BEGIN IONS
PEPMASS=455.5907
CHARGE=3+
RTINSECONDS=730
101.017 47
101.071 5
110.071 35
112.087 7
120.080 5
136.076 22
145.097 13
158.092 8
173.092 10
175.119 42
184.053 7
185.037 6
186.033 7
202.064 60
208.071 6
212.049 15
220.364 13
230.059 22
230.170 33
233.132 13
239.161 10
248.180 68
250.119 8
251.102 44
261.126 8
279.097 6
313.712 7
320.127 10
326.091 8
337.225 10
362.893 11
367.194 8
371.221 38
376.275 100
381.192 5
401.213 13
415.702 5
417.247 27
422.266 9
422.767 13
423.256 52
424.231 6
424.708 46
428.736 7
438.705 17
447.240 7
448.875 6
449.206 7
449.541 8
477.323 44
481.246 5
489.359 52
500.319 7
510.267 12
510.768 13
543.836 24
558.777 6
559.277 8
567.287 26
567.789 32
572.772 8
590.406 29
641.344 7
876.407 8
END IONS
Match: [TMT6plex]-DYSSGHIK[TMT6plex] - 90%
Calculated mass: 1363.7502 Da; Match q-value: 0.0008; From protein: Cofactor-independent phosphoglycerate mutase (DQK91_00455, A0A6M4XB28); Residues: 117-124
Matched peaks: 110.071 is immonium H | 136.076 is immonium Y | 230.170 is intact tag | 313.712 is y3++ | 376.275 is y1 | 438.705 is b6++ | 489.359 is y2 | 876.407 is b6

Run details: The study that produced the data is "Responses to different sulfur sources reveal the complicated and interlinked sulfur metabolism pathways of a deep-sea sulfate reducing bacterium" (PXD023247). Sampled organism(s): Oceanidesulfovibrio marinus. Sample conditions: run type: fraction series; strain: CS1; material: cells. Proteolysis was carried out with trypsin. Note that the data were acquired on Q Exactive Plus with HCD fragmentation.